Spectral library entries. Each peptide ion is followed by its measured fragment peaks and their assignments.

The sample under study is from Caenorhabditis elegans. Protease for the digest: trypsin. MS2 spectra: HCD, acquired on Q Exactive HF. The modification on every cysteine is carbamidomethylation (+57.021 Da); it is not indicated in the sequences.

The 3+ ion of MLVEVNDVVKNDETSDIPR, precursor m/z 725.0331
169.1339|0.04
172.1152|0.28
175.1197|0.03 y(1)
185.1640|0.05
201.1231|0.07 int VE-CO
217.1370|1.00 a(2)
229.1181|0.13 int VE
245.1316|0.48 b(2)
254.1505|0.05
261.1576|0.04
272.1707|0.17 y(2)
299.0620|0.13
329.1456|0.19 int VND
344.1985|0.04 b(3)
359.0274|0.04
385.2552|0.27 y(3)
416.1912|0.04
440.1741|0.05
458.1882|0.05 int EVND
473.2398|0.06 b(4)
557.2550|0.05
587.3141|0.05 y(5)
688.3610|0.06 y(6)
801.3857|0.04 b(7)
850.9320|0.07 y(15)^2+
851.4227|0.05
915.4443|0.16 y(16)^2+
932.4367|0.13 y(8)
964.9857|0.22 y(17)^2+
1046.4780|0.24 y(9)
1174.5836|0.24 y(10)
1175.5570|0.05
1273.6451|0.19 y(11)
1274.6331|0.07
Conf.: 99%